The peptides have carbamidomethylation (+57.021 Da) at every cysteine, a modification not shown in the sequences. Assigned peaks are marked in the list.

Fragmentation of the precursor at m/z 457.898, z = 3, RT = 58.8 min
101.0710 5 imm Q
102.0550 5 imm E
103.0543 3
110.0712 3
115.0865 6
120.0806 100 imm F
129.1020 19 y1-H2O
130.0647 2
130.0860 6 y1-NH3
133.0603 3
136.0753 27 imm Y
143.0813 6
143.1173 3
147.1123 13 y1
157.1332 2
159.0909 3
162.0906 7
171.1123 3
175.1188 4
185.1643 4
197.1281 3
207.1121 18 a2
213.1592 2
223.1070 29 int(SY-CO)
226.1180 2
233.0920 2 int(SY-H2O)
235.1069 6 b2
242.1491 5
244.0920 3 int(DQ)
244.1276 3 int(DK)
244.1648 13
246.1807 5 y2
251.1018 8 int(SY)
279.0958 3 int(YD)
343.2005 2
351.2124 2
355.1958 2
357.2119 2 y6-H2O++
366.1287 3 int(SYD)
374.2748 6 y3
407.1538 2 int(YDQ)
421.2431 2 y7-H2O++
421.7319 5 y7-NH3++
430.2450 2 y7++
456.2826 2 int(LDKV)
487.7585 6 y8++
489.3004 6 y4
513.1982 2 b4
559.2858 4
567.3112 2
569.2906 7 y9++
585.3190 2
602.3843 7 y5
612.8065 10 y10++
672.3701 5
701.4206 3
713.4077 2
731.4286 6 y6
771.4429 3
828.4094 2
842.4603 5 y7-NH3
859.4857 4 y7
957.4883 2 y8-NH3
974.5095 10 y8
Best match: FSYDQELDKVK (0.99)
Monoisotopic mass: 1370.6718 Da
Backbone bonds with an ion: 10 of 10
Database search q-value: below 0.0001
Precursor neutral mass: 1370.672 Da
Stretches of unproven order: none

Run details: The biological source of the sample is Marchantia polymorpha. The sample: run type: fraction series; material: thallus with rhizoids; pooled conditions: Tak-1, Tak-2, Mpfer-1, Mpmri-1; extract: strong cation exchange fractionation; fraction: SCX fraction 8. Proteins were subjected to digestion with trypsin. These are HCD spectra acquired on Q Exactive Plus.